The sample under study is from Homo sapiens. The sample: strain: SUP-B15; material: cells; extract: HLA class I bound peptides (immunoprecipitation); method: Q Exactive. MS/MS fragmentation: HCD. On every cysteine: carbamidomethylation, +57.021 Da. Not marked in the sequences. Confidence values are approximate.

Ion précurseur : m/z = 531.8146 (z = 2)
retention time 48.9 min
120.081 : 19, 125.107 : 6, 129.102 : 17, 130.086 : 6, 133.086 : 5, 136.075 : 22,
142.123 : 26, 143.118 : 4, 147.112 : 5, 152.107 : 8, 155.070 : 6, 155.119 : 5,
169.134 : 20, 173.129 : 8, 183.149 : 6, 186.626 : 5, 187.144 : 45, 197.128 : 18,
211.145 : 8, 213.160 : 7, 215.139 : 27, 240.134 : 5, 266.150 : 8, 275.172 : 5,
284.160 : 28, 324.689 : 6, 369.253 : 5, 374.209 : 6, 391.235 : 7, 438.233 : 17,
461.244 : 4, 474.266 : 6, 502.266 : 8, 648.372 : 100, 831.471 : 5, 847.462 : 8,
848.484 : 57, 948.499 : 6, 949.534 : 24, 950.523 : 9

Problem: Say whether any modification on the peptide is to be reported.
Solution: Modifications to report: none.

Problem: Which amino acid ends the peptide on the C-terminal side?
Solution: It is lysine (K).

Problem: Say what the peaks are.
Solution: 129.102 y1-H2O | 130.086 y1-NH3 | 136.075 Y immonium | 147.112 y1 | 183.149 internal LP-CO | 187.144 a2 | 197.128 b2-H2O | 211.145 internal LP | 215.139 b2 | 275.172 y2 | 284.160 b3-H2O | 324.689 y5^2+ | 374.209 internal PLY | 438.233 y3 | 502.266 internal PLYQ | 648.372 y5 | 848.484 y7 | 949.534 y8

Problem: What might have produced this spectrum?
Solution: LTSLPLYQK, near certain

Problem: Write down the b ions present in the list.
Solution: b2.

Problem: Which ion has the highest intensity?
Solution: That's y5 at m/z 648.372, in other words the last 5 residues (PLYQK), charge 1+.

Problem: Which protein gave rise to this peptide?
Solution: Zinc finger protein 30 homolog (ZFP30, Q9Y2G7), residues 142 to 150.